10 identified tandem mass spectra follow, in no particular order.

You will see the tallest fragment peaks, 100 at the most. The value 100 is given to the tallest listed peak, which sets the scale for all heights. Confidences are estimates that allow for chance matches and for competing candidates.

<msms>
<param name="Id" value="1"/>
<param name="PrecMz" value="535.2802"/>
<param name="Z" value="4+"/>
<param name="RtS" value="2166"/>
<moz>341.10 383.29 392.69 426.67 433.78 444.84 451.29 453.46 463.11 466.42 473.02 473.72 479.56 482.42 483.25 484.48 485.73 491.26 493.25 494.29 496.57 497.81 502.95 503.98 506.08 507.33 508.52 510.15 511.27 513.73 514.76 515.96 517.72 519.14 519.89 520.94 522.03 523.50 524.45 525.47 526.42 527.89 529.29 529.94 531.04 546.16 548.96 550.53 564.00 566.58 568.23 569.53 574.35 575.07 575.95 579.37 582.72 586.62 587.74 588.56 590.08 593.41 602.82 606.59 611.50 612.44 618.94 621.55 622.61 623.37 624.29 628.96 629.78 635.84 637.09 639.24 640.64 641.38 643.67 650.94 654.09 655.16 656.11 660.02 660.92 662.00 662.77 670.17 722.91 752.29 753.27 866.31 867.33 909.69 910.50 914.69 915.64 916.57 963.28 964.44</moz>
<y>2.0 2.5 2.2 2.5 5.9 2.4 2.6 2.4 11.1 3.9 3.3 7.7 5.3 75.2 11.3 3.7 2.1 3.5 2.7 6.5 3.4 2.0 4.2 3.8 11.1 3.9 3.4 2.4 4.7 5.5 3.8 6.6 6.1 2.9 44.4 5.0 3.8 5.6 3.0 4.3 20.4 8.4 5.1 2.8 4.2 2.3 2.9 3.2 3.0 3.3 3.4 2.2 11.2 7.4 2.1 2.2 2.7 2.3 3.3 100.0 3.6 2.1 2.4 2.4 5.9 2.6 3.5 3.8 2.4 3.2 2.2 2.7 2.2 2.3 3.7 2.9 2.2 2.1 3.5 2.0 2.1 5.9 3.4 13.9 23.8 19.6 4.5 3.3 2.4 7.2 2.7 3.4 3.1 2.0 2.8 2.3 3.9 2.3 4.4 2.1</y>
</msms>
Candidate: [TMTpro]-K[TMTpro]ETAHPNEEGMMR
Confidence: 98%
Next best: none
Precursor error: +0.5 ppm; Bonds covered: 6 of 12; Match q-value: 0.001
What each peak is:
y4	494.29
y6 +EE	752.29
y7 +N	866.31
y8^2 +P	482.42
b4^2	519.89
b5^2 +H	588.56
b7^3 +PN	463.11
b8^3 +E	506.08
y6+i	753.27

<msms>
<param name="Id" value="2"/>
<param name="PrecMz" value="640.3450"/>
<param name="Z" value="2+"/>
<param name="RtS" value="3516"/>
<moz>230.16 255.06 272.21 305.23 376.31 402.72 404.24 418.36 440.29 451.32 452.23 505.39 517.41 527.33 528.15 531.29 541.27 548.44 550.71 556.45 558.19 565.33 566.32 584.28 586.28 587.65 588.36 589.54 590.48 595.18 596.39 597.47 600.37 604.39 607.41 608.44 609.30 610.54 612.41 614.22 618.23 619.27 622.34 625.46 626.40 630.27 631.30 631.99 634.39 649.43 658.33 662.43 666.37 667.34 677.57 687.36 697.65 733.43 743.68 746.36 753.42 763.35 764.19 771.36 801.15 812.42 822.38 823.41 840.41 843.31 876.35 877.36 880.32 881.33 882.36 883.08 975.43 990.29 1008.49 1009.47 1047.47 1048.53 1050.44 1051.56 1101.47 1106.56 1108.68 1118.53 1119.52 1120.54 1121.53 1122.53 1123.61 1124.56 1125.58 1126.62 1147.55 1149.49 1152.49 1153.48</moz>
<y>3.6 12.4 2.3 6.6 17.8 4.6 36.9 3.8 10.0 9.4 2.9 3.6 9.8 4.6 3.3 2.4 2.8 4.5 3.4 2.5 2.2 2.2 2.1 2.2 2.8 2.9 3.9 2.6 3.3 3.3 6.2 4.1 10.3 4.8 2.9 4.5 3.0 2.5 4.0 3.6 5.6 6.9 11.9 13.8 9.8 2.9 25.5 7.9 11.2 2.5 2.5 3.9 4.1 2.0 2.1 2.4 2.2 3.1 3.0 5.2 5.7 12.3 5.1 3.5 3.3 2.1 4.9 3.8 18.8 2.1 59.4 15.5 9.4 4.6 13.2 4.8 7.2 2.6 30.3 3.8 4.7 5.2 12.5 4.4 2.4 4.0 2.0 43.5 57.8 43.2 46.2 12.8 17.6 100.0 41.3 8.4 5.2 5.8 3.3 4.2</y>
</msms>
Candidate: [TMTpro]-VLC[Methylthio]SSPAPR
Confidence: 99%
Next best: none
Precursor error: +0.4 ppm; Bonds covered: 6 of 8; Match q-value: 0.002
What each peak is:
y2 +PR	272.21
y4 +PA	440.29
y5 +S	527.33
y6 +S	614.22
y7 +C[Methylthio]	763.35
y8 +L	876.35
b1 +[TMTpro]-V	404.24
b2 +L	517.41
b3 +C[Methylthio]	666.37
b4 +S	753.42
b5 +S	840.41
b7 +PA	1008.49
y6-H2O	596.39
b5-H2O	822.38
a1	376.31
a5	812.42
y2-NH3 or y5-H2O^2	255.06
precursor-H2O^2	631.30
b3+i	667.34
y7+i	764.19
y8+i	877.36
b7+i	1009.47

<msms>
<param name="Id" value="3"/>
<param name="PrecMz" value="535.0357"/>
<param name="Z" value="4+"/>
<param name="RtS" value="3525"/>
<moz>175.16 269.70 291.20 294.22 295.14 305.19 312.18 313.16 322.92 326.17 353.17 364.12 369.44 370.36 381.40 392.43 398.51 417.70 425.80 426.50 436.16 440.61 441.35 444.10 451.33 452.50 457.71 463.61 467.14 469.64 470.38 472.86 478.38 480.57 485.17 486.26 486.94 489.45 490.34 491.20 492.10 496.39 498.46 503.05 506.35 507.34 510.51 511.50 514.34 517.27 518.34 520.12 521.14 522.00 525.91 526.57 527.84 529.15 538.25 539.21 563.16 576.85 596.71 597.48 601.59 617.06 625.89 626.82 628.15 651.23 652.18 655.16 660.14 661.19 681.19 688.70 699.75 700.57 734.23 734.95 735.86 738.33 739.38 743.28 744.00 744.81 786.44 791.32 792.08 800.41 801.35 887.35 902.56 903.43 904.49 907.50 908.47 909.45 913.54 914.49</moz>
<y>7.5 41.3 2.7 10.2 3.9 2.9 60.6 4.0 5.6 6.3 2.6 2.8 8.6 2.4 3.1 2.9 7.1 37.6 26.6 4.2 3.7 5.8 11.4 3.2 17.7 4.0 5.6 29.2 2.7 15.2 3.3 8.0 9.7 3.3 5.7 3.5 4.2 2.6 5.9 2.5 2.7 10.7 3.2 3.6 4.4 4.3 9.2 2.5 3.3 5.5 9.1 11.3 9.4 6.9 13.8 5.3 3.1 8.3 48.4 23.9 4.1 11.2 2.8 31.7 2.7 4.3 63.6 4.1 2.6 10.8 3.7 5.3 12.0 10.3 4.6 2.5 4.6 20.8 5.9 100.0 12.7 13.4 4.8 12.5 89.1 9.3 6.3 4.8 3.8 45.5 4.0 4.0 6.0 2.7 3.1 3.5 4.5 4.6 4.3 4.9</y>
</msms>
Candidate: [TMTpro]-K[TMTpro]LPDMGC[Methylthio]SLPEHR
Confidence: 99%
Next best: none
Precursor error: -0.1 ppm; Bonds covered: 9 of 12; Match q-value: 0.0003
What each peak is:
y1 +R	175.16
y2 +H	312.18
y3 +E	441.35
y4 +P	538.25
y4^2	269.70
y5 +L	651.23
y6 +S	738.33
y7 +C[Methylthio]	887.35
y8^2 +G	472.86
b2^2 +[TMTpro]-K[TMTpro]L	425.80
b5^2 +PDM	597.48
b6^2 +G	625.89
b7^2 +C[Methylthio]	700.57
b8^2 +S	744.00
b9^2 +L	800.41
y2-H2O	294.22
y9-H2O^2	529.15
b8-H2O^2	734.95
b1^2 or y6^2	369.44
y5+i	652.18
y6+i	739.38

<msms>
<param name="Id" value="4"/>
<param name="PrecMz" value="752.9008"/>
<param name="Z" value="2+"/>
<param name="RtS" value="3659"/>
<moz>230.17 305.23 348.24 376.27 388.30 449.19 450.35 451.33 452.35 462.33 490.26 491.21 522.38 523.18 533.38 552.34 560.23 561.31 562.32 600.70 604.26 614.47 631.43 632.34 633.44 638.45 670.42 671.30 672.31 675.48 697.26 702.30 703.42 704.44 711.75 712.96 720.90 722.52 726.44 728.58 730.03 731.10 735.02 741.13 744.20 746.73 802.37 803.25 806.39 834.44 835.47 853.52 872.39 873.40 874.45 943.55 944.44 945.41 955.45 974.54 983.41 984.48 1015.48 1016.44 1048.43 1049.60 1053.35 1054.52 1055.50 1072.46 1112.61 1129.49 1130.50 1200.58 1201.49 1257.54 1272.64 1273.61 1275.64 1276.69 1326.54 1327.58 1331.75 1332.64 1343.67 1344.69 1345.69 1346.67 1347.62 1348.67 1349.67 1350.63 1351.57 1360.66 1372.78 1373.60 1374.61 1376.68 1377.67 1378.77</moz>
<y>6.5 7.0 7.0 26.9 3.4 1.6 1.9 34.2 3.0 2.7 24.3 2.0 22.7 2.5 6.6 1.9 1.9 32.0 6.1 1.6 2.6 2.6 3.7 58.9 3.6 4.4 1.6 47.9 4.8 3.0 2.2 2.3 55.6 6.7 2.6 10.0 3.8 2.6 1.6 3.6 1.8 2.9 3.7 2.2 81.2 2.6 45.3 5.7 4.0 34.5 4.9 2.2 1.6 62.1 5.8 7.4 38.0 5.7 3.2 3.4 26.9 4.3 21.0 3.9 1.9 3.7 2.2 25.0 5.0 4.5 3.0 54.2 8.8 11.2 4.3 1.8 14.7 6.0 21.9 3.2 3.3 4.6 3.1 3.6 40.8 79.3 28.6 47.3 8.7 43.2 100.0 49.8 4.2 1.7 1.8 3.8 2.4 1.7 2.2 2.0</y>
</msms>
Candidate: [TMTpro]-ANAAAMC[Methylthio]AK[TMTpro]
Confidence: 99%
Next best: none
Precursor error: +0.9 ppm; Bonds covered: 8 of 8; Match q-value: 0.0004
What each peak is:
y1 +K[TMTpro]	451.33
y2 +A	522.38
y3 +C[Methylthio]	671.30
y4 +M	802.37
y5 +A	873.40
y6 +A	944.44
y7 +A	1015.48
y8 +N	1129.49
b1 +[TMTpro]-A	376.27
b2 +N	490.26
b3 +A	561.31
b4 +A	632.34
b5 +A	703.42
b6 +M	834.44
b7 +C[Methylthio]	983.41
b8 +A	1054.52
a1	348.24
a2	462.33
a3	533.38
a6	806.39
a7	955.45
precursor-H2O^2	744.20
y1+i	452.35
b2+i	491.21
y2+i	523.18
b3+i	562.32
b4+i	633.44
y3+i	672.31
b5+i	704.44
y4+i	803.25
b6+i	835.47
y5+i	874.45
y6+i	945.41
b7+i	984.48
y7+i	1016.44
b8+i	1055.50
y8+i	1130.50

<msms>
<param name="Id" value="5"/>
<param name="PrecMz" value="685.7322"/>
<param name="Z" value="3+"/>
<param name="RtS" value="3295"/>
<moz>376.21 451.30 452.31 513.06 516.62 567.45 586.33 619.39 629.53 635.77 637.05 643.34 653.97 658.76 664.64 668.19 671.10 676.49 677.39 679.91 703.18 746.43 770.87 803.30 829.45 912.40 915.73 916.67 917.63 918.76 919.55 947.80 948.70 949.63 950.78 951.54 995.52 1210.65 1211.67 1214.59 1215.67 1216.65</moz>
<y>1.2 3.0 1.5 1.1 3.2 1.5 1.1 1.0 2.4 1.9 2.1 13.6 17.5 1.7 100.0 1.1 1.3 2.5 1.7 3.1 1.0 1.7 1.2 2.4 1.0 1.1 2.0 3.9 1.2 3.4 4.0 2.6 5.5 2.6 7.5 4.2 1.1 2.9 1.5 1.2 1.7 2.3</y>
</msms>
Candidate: [TMTpro]-FK[TMTpro]M[Oxidation]PEM[Oxidation]SIK[TMTpro]
Confidence: 90%
Next best: none
Precursor error: +1.1 ppm; Bonds covered: 3 of 8; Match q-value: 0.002
What each peak is:
y1 +K[TMTpro]	451.30
b3^2 +[TMTpro]-FK[TMTpro]M[Oxidation]	516.62
b5^2 +PE	629.53
b8^2 +M[Oxidation]SI	803.30
precursor-H2O^3	679.91

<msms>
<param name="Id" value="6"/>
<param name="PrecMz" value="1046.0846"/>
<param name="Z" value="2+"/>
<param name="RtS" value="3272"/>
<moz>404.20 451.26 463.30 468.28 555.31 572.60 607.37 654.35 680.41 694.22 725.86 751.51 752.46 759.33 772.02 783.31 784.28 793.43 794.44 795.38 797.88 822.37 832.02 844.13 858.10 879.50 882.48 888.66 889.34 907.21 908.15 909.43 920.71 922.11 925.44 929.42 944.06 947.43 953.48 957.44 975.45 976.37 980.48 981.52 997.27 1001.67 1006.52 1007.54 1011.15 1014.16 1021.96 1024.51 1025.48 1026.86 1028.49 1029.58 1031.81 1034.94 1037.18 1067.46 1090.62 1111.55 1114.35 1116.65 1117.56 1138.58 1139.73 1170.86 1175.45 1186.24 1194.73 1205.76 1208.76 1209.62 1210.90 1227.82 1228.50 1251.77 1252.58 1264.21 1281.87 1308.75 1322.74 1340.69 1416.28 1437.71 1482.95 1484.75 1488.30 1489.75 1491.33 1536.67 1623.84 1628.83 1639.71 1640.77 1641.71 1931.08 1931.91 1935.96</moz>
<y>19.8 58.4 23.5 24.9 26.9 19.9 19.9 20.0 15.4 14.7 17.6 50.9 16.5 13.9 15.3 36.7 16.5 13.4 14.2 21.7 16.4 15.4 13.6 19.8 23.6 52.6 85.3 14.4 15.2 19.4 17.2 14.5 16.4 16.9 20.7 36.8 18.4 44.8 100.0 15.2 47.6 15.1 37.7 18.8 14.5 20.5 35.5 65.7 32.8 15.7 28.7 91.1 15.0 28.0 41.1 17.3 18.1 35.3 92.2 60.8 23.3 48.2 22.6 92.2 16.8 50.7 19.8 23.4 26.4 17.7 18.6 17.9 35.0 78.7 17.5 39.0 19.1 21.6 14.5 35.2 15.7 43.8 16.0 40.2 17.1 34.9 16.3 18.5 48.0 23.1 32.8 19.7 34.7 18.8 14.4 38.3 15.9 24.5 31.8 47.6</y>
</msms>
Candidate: [TMTpro]-YSVEVAASTGAGSGVK[TMTpro]
Confidence: 99%
Next best: none
Precursor error: +2.0 ppm; Bonds covered: 13 of 15; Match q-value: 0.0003
What each peak is:
y1 +K[TMTpro]	451.26
y3 +GV	607.37
y5 +GS	751.51
y6 +A	822.37
y7 +G	879.50
y8 +T	980.48
y9 +S	1067.46
y10 +A	1138.58
y11 +A	1209.62
y12 +V	1308.75
y13 +E	1437.71
y14 +V	1536.67
y15 +S	1623.84
b1 +[TMTpro]-Y	468.28
b2 +S	555.31
b3 +V	654.35
b4 +E	783.31
b5 +V	882.48
b6 +A	953.48
b7 +A	1024.51
b8 +S	1111.55
b11 +TGA	1340.69
b13 +GS	1484.75
b15 +GV	1640.77
b7-H2O	1006.52
b11-H2O	1322.74
a6	925.44
precursor-H2O^2	1037.18
y5+i	752.46
b4+i	784.28
y8+i	981.52
b7+i	1025.48
y10+i	1139.73
b15+i	1641.71

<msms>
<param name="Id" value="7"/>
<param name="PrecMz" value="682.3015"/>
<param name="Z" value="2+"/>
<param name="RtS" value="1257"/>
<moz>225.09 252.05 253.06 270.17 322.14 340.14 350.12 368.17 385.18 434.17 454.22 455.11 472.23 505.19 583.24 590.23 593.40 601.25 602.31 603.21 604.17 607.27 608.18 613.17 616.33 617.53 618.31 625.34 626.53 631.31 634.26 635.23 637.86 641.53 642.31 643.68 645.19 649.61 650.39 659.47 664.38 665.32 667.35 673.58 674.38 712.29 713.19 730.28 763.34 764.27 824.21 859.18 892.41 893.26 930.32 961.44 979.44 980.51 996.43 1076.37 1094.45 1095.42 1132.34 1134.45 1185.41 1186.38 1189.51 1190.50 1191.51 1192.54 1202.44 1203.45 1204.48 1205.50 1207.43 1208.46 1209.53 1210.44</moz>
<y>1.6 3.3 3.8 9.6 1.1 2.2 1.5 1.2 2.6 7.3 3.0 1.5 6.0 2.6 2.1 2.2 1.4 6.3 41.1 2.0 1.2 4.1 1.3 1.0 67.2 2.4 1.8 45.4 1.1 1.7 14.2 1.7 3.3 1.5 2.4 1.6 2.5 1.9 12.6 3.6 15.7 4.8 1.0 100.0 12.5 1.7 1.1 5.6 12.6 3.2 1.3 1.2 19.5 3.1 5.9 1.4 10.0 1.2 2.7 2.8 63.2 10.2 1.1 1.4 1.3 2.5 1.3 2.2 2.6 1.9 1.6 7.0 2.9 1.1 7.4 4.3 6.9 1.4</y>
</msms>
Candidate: [TMTpro]-EAEEESDHN
Confidence: 99%
Next best: none
Precursor error: +1.8 ppm; Bonds covered: 7 of 8; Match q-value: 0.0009
What each peak is:
y2 +HN	270.17
y3 +D	385.18
y4 +S	472.23
y5 +E	601.25
y6 +E	730.28
y8 +AE	930.32
b1 +[TMTpro]-E	434.17
b2 +A	505.19
b3 +E	634.26
b4 +E	763.34
b5 +E	892.41
b6 +S	979.44
b7 +D	1094.45
y2-H2O	252.05
y2-NH3	253.06
y4-H2O	454.22
y5-H2O	583.24
b3-H2O	616.33
b7-H2O	1076.37
precursor-H2O^2	673.58
b3-H2O+i	617.53
b3+i	635.23
b4+i	764.27
b5+i	893.26
b6+i	980.51
b7+i	1095.42

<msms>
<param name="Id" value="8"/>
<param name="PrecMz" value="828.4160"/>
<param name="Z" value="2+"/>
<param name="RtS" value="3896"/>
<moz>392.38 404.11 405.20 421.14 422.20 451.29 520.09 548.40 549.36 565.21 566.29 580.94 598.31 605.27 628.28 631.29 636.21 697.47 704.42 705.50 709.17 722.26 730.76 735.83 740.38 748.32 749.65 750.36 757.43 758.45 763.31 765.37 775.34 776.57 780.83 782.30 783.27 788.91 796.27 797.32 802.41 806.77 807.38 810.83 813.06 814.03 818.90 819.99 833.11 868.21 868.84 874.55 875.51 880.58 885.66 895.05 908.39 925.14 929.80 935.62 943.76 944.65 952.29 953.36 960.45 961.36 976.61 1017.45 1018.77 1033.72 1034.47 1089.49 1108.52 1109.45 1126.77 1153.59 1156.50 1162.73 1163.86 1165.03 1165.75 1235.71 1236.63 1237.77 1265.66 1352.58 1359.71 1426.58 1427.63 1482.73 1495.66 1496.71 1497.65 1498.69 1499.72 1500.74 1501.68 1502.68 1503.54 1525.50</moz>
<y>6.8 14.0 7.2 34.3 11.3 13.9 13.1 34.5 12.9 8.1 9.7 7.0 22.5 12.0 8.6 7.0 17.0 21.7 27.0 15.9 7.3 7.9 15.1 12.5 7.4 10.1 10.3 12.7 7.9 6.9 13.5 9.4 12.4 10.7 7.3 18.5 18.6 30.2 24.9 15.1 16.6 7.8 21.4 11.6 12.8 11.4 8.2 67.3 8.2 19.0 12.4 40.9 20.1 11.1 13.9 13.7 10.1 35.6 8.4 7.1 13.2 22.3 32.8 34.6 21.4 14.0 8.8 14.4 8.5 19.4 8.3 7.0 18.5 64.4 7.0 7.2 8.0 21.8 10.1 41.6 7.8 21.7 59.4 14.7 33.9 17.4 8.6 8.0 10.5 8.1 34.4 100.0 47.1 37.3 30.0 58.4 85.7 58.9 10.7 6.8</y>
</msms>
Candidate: [TMTpro]-SGVGVAVTMEPC[Methylthio]R
Confidence: 99%
Next best: none
Precursor error: +0.5 ppm; Bonds covered: 7 of 12; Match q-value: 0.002
What each peak is:
y3 +PC[Methylthio]R	421.14
y6 +TME	782.30
y8 +AV	952.29
y10 +GV	1108.52
b1 +[TMTpro]-S	392.38
b3 +GV	548.40
b4 +G	605.27
b5 +V	704.42
b6 +A	775.34
b7 +V	874.55
b10 +TME	1235.71
y3-NH3	404.11
b6-H2O	757.43
y3+i	422.20
b3+i	549.36
b5+i	705.50
b7+i	875.51

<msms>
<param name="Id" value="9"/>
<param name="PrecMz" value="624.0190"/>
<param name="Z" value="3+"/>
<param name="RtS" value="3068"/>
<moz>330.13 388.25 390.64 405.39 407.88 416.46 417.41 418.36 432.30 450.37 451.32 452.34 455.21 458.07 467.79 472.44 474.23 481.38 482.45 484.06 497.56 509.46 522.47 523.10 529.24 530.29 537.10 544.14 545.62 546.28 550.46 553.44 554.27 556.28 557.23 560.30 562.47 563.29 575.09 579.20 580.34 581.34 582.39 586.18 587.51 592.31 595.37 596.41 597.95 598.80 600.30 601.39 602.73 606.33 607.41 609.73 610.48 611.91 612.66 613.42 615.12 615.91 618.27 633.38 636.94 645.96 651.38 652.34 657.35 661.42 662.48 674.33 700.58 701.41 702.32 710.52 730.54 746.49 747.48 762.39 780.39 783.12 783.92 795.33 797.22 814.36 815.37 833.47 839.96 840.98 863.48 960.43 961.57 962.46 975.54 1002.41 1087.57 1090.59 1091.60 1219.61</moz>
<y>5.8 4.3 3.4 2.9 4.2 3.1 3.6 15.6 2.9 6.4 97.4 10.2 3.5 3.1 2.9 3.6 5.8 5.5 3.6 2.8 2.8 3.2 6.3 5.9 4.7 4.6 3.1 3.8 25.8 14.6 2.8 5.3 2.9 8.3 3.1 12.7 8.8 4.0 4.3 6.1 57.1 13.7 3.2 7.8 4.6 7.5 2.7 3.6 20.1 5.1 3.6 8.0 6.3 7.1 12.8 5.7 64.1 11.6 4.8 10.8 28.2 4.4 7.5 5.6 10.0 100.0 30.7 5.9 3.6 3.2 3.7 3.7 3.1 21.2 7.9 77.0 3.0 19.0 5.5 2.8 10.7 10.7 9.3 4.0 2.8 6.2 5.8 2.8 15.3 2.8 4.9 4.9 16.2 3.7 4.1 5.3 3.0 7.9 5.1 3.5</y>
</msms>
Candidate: [TMTpro]-ISLQSQEEAEK[TMTpro]
Confidence: 99%
Next best: none
Precursor error: +0.6 ppm; Bonds covered: 8 of 10; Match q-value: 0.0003
What each peak is:
y1 +K[TMTpro]	451.32
y2 +E	580.34
y3 +A	651.38
y4 +E	780.39
y5^2 +E	455.21
b1 +[TMTpro]-I	418.36
b4 +SLQ	746.49
b5 +S	833.47
b6 +Q	961.57
b7 +E	1090.59
b7^2	545.62
b8 +E	1219.61
b8^2	610.48
b9^2 +A	645.96
b10^2 +E	710.52
y3-H2O	633.38
y4-H2O	762.39
b9-H2O^2	636.94
b10-H2O^2	701.41
b8-H2O^2 or b3-NH3	601.39
y1+i	452.34
y2+i	581.34
y3+i	652.34
b4+i	747.48
b6+i	962.46
b7+i	1091.60

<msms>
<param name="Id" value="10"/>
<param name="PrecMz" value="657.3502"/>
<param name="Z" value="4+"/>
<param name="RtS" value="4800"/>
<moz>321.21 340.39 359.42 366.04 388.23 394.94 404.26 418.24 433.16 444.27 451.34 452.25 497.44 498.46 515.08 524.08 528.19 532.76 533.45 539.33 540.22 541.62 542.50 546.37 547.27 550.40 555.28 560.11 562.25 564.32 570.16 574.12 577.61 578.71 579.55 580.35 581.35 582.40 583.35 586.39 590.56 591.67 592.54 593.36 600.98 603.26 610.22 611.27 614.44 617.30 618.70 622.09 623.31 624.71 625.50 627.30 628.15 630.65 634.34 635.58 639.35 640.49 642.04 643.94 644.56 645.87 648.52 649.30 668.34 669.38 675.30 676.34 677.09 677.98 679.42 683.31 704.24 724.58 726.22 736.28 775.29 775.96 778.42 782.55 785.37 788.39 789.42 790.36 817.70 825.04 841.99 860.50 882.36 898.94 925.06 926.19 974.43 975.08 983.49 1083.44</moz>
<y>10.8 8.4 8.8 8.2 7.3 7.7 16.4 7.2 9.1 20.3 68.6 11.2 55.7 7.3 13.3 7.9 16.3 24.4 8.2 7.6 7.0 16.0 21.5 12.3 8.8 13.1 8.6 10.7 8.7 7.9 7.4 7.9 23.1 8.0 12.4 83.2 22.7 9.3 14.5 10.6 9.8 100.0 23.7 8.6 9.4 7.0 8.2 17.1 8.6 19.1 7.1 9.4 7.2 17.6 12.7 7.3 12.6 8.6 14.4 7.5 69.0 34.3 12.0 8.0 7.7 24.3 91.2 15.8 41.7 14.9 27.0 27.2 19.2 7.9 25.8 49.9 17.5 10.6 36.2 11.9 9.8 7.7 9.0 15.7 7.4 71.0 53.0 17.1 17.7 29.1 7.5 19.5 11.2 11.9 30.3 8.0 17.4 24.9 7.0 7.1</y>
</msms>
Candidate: [TMTpro]-SQESQEADEQLVAEVVEK[TMTpro]
Confidence: 90%
Next best: none
Precursor error: +3.3 ppm; Bonds covered: 10 of 17; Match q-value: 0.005
What each peak is:
y1 +K[TMTpro]	451.34
y2 +E	580.35
y3 +V	679.42
y4 +V	778.42
y7^2 +VAE	539.33
y10^2 +EQL	724.58
y12^2 +AD	817.70
b4	736.28
b6^2 +QE	497.44
b11^2	775.29
b12^2 +V	825.04
b13^2 +A	860.50
b14^2 +E	925.06
b15^2 +V	974.43
y1+i	452.25
y2+i	581.35

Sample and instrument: Origin (species): Homo sapiens. Experimental condition: strain: neuroblastoma cell line expressing inducible ALK-BirA*; material: cells; extract: streptavidin pull-down of biotinylated proteins. Proteolysis was carried out with trypsin. Spectra were recorded on Orbitrap Fusion Lumos using CID fragmentation. MS2 resolution: low (0.5 m/z tolerance).